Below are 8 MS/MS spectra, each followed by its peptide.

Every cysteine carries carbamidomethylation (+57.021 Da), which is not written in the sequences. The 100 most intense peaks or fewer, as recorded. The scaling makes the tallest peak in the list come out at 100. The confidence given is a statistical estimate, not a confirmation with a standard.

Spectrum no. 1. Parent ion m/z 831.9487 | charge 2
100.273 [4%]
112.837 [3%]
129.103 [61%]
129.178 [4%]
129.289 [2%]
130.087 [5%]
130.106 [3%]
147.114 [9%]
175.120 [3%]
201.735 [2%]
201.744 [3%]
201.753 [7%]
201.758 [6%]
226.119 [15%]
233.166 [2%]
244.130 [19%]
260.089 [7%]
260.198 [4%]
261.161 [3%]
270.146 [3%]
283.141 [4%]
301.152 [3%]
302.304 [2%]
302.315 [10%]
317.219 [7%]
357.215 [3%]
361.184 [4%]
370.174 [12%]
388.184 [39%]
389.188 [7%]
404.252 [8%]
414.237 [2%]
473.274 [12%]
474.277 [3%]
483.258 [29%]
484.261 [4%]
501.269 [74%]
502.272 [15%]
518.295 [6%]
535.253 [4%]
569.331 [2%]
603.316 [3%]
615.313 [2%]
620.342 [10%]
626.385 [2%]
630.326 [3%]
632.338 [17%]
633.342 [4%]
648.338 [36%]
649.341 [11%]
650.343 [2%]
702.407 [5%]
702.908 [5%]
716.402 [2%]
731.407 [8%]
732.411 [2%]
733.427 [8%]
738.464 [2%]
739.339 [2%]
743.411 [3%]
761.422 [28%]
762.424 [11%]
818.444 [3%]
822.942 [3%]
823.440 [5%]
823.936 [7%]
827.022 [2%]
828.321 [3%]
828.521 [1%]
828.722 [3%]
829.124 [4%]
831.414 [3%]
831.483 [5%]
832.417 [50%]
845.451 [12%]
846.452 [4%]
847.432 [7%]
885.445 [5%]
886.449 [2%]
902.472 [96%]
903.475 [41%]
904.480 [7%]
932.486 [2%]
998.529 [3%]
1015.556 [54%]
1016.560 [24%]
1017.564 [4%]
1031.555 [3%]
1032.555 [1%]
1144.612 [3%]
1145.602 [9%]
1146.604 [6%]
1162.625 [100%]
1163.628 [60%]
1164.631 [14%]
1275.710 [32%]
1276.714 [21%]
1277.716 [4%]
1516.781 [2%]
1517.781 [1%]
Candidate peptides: {"SGDKIFIGNVNNSGLK": "near certain, 99%"}
Annotated peaks:
147.11,y1
260.20,y2
317.22,y3
404.25,y4
518.30,y5
632.34,y6
731.41,y7
845.45,y8
902.47,y9
1015.56,y10
1162.63,y11
1275.71,y12
702.41,y13++
260.09,b3
388.18,b4
501.27,b5
648.34,b6
761.42,b7
818.44,b8
932.49,b9
1031.56,b10
1145.60,b11
630.33,b12++
1516.78,b15
129.10,y1-H2O
130.09,y1-NH3
615.31,y6-NH3
885.45,y9-NH3
998.53,y10-NH3
1144.61,y11-H2O
370.17,b4-H2O
483.26,b5-H2O
743.41,b7-H2O
473.27,a5
620.34,a6
733.43,a7
822.94,parent-H2O++
823.44,parent-NH3++
233.17,internal IF-CO
244.13,internal DK
261.16,internal IF
301.15,internal GDK
357.22,internal DKI
414.24,internal GDKI
389.19,b4 iso1
474.28,a5 iso1
484.26,b5-H2O iso1
502.27,b5 iso1
633.34,y6 iso1
649.34,b6 iso1
650.34,b6 iso2
702.91,y13++ iso1
732.41,y7 iso1
762.42,b7 iso1
823.94,parent-NH3++ iso1
846.45,y8 iso1
886.45,y9-NH3 iso1
903.48,y9 iso1
904.48,y9 iso2
1016.56,y10 iso1
1017.56,y10 iso2
1032.56,b10 iso1
1146.60,b11 iso1
1163.63,y11 iso1
1164.63,y11 iso2
1276.71,y12 iso1
1277.72,y12 iso2
1517.78,b15 iso1

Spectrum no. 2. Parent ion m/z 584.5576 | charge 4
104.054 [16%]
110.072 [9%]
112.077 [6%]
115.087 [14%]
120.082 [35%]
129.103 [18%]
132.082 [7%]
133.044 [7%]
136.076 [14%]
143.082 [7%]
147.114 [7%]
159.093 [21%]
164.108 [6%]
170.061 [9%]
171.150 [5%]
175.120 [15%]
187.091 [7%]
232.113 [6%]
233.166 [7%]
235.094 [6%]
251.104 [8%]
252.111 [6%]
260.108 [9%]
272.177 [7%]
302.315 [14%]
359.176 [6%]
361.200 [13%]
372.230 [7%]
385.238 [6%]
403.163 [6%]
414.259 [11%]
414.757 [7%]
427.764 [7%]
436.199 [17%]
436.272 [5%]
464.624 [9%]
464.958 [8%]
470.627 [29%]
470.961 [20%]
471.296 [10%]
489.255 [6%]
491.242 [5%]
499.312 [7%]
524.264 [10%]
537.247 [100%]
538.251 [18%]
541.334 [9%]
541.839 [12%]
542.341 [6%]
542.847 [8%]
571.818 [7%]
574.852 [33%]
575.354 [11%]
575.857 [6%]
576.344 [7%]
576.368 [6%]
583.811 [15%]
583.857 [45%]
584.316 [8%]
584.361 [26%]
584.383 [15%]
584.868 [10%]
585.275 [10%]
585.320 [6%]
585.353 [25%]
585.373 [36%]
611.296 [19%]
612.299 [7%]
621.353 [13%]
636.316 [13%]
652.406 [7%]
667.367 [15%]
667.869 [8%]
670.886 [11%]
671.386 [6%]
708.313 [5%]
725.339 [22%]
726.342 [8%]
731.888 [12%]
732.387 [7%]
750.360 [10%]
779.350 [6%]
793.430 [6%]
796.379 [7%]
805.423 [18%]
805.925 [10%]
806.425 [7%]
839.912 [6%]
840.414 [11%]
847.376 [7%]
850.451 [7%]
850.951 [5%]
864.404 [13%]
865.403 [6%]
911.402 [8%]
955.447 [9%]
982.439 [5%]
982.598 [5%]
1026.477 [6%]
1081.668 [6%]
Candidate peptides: {"KLEDGKLVVVCVMNNVTCTR": "near certain, 99%"}
Annotated peaks:
175.12,y1
436.20,y3
537.25,y4
636.32,y5
750.36,y6
864.40,y7
524.26,y18++++
982.60,b9
1081.67,b10
541.33,b10++
621.35,b11++
670.89,b12++
793.43,b14++
850.45,b15++
847.38,y7-NH3
359.18,internal VVC
104.05,imm. M
133.04,imm. C(cam)
538.25,y4 iso1
671.39,b12++ iso1
850.95,b15++ iso1
865.40,y7 iso1

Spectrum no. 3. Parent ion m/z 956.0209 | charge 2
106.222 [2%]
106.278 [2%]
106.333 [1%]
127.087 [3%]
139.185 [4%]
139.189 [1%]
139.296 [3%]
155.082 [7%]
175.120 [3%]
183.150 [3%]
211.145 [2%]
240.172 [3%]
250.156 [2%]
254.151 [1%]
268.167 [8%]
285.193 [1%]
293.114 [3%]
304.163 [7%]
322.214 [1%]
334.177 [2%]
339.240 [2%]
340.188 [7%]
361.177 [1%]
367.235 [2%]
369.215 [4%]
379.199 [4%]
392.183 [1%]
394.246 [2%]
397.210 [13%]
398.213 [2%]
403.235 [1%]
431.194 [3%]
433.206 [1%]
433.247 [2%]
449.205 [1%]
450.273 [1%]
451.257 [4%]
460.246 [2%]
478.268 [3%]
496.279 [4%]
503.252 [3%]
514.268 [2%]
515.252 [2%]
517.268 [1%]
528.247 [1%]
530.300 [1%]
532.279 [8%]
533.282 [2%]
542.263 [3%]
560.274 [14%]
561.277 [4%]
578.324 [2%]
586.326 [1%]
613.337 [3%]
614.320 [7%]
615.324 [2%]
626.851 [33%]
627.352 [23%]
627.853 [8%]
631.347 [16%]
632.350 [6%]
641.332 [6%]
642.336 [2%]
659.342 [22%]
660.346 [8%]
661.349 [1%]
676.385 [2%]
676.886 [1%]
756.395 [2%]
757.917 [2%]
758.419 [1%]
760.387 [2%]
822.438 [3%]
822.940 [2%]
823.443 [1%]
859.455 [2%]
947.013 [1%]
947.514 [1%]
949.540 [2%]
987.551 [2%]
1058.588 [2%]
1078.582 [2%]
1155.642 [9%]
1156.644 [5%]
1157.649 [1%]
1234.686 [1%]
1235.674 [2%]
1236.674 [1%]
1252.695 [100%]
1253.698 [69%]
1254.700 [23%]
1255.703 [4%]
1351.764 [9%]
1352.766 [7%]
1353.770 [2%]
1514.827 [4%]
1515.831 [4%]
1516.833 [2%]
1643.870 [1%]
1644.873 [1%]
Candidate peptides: {"GPLEYVPPAKVEVVEER": "near certain, 99%"}
Annotated peaks:
175.12,y1
304.16,y2
433.21,y3
532.28,y4
631.35,y5
760.39,y6
859.46,y7
987.55,y8
1058.59,y9
1155.64,y10
578.32,y10++
1252.70,y11
626.85,y11++
1351.76,y12
676.39,y12++
1514.83,y13
757.92,y13++
1643.87,y14
822.44,y14++
155.08,b2
268.17,b3
397.21,b4
560.27,b5
659.34,b6
756.40,b7
514.27,y4-H2O
515.25,y4-NH3
613.34,y5-H2O
614.32,y5-NH3
1234.69,y11-H2O
1235.67,y11-NH3
250.16,b3-H2O
379.20,b4-H2O
542.26,b5-H2O
641.33,b6-H2O
127.09,a2
240.17,a3
369.22,a4
947.01,parent-H2O++
183.15,internal PL-CO
211.15,internal PL
293.11,internal EY
340.19,internal PLE
392.18,internal EYV
394.25,internal PPAK
503.25,internal PLEY
398.21,b4 iso1
533.28,y4 iso1
561.28,b5 iso1
615.32,y5-NH3 iso1
627.35,y11++ iso1
627.85,y11++ iso2
632.35,y5 iso1
642.34,b6-H2O iso1
660.35,b6 iso1
661.35,b6 iso2
676.89,y12++ iso1
758.42,y13++ iso1
822.94,y14++ iso1
823.44,y14++ iso2
947.51,parent-H2O++ iso1
1156.64,y10 iso1
1157.65,y10 iso2
1236.67,y11-NH3 iso1
1253.70,y11 iso1
1254.70,y11 iso2
1255.70,y11 iso3
1352.77,y12 iso1
1353.77,y12 iso2
1515.83,y13 iso1
1516.83,y13 iso2
1644.87,y14 iso1

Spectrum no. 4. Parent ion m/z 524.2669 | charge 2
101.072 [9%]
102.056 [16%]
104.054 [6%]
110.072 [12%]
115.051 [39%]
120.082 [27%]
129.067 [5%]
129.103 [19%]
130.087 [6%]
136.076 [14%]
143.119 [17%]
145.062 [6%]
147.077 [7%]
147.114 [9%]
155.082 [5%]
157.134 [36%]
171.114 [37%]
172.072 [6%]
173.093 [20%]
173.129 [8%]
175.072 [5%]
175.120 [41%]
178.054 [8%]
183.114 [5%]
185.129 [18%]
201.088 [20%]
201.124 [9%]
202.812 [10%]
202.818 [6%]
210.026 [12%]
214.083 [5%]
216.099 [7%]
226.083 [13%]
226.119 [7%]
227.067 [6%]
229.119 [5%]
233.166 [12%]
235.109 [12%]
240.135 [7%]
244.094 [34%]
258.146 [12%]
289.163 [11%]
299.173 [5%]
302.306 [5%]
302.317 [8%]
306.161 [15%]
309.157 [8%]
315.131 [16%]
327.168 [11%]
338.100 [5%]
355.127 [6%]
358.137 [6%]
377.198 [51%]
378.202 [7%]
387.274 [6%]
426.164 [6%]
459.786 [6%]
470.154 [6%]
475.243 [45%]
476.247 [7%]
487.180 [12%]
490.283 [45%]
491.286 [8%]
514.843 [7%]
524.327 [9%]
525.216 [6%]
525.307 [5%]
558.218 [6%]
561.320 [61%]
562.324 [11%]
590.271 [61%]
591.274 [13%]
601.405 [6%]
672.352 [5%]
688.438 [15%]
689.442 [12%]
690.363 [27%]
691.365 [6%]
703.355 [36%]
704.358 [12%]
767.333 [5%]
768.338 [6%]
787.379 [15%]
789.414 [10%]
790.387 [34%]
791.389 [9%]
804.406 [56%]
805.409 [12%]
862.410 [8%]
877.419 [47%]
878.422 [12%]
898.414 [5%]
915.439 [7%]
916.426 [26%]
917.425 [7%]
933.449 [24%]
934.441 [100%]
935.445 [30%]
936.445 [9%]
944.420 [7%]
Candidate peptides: {"LGSSLDWNR": "near certain, 99%"}
Annotated peaks:
175.12,y1
289.16,y2
475.24,y3
590.27,y4
703.36,y5
790.39,y6
877.42,y7
934.44,y8
171.11,b2
258.15,b3
916.43,y8-H2O
240.14,b3-H2O
327.17,b4-H2O
143.12,a2
476.25,y3 iso1
591.27,y4 iso1
704.36,y5 iso1
791.39,y6 iso1
878.42,y7 iso1
917.43,y8-H2O iso1
935.45,y8 iso1
936.45,y8 iso2

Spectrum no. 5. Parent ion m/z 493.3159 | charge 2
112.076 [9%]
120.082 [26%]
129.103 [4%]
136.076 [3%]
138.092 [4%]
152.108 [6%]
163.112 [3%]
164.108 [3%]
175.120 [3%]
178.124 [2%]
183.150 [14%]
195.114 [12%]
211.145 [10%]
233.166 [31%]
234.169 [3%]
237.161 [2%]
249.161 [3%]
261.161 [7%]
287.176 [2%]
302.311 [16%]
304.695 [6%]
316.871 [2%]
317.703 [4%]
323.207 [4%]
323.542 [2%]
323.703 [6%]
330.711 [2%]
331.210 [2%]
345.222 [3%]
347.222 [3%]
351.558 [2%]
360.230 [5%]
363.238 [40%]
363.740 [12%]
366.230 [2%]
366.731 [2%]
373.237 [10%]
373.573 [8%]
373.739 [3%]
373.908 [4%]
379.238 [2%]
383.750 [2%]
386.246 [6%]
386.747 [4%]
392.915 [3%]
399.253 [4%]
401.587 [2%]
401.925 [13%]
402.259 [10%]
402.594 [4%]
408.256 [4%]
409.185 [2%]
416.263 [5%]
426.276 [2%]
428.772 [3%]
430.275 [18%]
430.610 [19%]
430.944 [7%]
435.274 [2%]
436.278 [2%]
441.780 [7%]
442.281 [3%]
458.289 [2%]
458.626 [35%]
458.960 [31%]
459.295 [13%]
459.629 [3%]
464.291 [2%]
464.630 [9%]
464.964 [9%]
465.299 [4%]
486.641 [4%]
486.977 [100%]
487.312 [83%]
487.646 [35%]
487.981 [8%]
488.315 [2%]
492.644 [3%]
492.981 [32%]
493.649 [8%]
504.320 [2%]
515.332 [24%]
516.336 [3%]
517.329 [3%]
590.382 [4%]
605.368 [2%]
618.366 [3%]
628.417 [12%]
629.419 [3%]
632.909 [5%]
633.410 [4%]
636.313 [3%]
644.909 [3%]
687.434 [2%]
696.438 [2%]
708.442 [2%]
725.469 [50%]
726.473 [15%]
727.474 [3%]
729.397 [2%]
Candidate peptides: {"FLPLVQLR": "near certain, 99%"}
Annotated peaks:
175.12,y1
416.26,y3
515.33,y4
628.42,y5
725.47,y6
363.24,y6++
261.16,b2
708.44,y6-NH3
233.17,a2
120.08,imm. F
234.17,a2 iso1
363.74,y6++ iso1
516.34,y4 iso1
629.42,y5 iso1
726.47,y6 iso1
727.47,y6 iso2

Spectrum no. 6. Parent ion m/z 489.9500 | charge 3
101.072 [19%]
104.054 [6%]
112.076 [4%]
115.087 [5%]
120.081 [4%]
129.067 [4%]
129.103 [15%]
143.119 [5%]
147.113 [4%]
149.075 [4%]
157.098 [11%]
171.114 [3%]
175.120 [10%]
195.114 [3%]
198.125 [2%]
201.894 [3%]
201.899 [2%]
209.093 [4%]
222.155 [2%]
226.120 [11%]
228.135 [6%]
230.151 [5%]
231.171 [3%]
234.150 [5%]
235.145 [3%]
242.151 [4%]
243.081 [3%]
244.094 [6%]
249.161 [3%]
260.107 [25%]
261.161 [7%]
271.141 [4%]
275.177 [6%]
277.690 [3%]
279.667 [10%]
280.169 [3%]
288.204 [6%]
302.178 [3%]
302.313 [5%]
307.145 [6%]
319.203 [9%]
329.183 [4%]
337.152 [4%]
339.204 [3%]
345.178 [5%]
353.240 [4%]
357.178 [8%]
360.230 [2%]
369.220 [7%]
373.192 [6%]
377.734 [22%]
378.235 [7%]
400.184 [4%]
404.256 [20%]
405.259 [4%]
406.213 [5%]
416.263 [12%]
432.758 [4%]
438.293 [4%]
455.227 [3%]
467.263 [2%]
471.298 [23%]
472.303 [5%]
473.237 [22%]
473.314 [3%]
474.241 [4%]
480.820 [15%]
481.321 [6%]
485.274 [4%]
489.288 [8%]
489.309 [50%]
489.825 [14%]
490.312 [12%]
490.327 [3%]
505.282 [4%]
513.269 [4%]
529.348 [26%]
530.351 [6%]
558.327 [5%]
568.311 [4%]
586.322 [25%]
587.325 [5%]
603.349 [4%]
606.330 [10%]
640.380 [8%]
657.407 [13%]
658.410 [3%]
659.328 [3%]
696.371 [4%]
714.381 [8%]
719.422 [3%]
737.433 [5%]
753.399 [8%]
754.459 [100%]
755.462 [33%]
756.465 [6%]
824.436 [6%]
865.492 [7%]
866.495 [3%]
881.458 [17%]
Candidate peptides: {"TKDAGIQPQLQIR": "near certain, 99%"}
Annotated peaks:
175.12,y1
288.20,y2
416.26,y3
529.35,y4
657.41,y5
754.46,y6
377.73,y6++
230.15,b2
345.18,b3
473.24,b5
586.32,b6
714.38,b7
640.38,y5-NH3
737.43,y6-NH3
369.22,y6-NH3++
865.49,y7-NH3
455.23,b5-H2O
568.31,b6-H2O
696.37,b7-H2O
558.33,a6
129.07,internal AG
143.12,internal GI-CO
171.11,internal GI
198.13,internal QP-CO
226.12,internal QP
242.15,internal IQ
244.09,internal DAG
339.20,internal IQP
357.18,internal DAGI
467.26,internal IQPQ
101.07,imm. Q
378.24,y6++ iso1
474.24,b5 iso1
530.35,y4 iso1
587.33,b6 iso1
658.41,y5 iso1
755.46,y6 iso1
756.47,y6 iso2
866.50,y7-NH3 iso1

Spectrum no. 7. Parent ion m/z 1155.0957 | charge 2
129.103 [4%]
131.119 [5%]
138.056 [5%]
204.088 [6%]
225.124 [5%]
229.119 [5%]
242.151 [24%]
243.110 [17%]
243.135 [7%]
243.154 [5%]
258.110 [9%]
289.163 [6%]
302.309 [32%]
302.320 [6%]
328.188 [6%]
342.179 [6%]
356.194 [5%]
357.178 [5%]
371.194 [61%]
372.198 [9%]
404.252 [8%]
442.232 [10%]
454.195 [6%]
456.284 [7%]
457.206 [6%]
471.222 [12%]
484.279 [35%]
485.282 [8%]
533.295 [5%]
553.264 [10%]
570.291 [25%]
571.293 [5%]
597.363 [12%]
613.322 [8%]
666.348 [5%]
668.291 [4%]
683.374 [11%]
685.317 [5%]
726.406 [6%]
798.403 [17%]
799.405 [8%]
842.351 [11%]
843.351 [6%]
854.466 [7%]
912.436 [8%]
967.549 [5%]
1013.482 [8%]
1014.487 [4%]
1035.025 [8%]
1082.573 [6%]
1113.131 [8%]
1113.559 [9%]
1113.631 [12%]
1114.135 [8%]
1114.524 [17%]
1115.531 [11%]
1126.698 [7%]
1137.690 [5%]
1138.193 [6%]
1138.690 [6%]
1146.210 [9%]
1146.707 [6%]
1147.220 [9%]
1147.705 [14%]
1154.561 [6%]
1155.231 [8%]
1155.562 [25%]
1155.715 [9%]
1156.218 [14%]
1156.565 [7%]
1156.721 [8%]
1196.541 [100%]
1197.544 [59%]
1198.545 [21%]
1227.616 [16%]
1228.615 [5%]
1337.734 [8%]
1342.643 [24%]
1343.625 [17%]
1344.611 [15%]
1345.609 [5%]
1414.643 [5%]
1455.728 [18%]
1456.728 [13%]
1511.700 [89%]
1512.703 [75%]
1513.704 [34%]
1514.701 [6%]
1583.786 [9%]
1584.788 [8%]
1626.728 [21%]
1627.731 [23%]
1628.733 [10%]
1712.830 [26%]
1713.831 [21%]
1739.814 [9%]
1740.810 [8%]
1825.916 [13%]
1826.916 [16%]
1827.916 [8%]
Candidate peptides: {"IQEIIEQLDITTSEYEKEK": "near certain, 99%"}
Annotated peaks:
404.25,y3
533.30,y4
912.44,y7
1013.48,y8
1114.52,y9
1227.62,y10
1342.64,y11
1455.73,y12
1583.79,y13
1712.83,y14
1825.92,y15
242.15,b2
371.19,b3
484.28,b4
597.36,b5
726.41,b6
854.47,b7
967.55,b8
1082.57,b9
129.10,y1-H2O
225.12,b2-NH3
456.28,a4
357.18,internal QLD
243.15,b2 iso1
372.20,b3 iso1
485.28,b4 iso1
1014.49,y8 iso1
1115.53,y9 iso1
1228.62,y10 iso1
1456.73,y12 iso1
1584.79,y13 iso1
1713.83,y14 iso1
1826.92,y15 iso1
1827.92,y15 iso2

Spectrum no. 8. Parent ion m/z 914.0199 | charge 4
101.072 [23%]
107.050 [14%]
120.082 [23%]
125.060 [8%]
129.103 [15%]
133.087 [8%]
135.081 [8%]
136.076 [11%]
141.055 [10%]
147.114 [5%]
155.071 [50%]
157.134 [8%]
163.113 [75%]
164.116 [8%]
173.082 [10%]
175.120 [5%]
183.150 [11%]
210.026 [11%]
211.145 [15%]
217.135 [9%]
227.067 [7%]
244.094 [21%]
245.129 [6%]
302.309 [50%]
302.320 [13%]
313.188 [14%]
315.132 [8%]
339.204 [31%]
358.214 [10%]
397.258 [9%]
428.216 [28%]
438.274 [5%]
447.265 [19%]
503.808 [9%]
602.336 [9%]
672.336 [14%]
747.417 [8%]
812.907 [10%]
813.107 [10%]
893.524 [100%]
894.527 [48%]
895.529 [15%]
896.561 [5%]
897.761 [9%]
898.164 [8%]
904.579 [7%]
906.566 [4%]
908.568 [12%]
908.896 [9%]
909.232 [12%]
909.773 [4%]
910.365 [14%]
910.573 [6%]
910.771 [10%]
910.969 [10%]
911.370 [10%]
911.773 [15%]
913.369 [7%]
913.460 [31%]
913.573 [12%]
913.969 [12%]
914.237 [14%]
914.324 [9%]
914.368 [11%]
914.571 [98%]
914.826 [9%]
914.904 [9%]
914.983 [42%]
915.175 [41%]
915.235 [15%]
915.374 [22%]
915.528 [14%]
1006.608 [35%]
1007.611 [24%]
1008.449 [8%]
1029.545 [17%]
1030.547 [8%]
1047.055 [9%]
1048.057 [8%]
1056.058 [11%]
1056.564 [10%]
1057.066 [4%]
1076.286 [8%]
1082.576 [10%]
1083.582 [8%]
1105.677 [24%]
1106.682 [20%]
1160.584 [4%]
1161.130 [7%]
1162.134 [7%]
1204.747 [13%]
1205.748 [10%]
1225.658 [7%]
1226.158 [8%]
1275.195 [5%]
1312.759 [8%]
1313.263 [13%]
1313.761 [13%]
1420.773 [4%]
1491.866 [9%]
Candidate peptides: {"LAQDPFPLFPGEVLEKDITPLQVVLPNTALHLK": "very likely, 90%"}
Annotated peaks:
147.11,y1
397.26,y3
893.52,y8
447.27,y8++
1006.61,y9
503.81,y9++
1105.68,y10
1204.75,y11
1312.76,y24++
313.19,b3
428.22,b4
672.34,b6
1029.55,b9
1056.06,b19++
1161.13,b21++
129.10,y1-H2O
1047.06,b19-H2O++
1420.77,b26-NH3++
157.13,a2
315.13,internal AQD
339.20,internal PLQ
358.21,internal FPL
438.27,internal PLQV
602.34,internal PFPLF
101.07,imm. Q
120.08,imm. F
894.53,y8 iso1
895.53,y8 iso2
1007.61,y9 iso1
1030.55,b9 iso1
1056.56,b19++ iso1
1057.07,b19++ iso2
1106.68,y10 iso1
1205.75,y11 iso1
1313.26,y24++ iso1
1313.76,y24++ iso2

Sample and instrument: The sample material stems from Bos taurus. Conditions of this sample: material: in vitro matured oocytes (pool of 200). Protease for the digest: trypsin. The instrument used was Q Exactive.